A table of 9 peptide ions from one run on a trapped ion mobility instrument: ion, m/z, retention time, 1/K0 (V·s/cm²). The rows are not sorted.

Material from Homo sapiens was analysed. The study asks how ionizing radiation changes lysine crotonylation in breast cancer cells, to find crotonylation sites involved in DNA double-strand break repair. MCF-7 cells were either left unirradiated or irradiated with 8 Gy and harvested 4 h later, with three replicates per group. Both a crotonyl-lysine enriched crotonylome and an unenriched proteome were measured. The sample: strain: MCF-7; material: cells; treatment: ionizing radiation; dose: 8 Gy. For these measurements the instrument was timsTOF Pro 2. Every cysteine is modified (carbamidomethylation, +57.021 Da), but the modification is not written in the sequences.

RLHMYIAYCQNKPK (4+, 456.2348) RT 19.8 min; 1/K0 = 0.810
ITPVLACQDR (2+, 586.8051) RT 23.0 min; 1/K0 = 0.909
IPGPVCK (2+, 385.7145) RT 16.8 min; 1/K0 = 0.755
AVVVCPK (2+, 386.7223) RT 16.1 min; 1/K0 = 0.744
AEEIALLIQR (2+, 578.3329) RT 38.8 min; 1/K0 = 0.932
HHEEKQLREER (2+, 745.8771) RT 10.6 min; 1/K0 = 1.071
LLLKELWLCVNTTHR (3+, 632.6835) RT 49.2 min; 1/K0 = 0.928
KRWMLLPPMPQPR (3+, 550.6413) RT 54.2 min; 1/K0 = 0.826
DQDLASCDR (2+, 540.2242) RT 12.7 min; 1/K0 = 0.848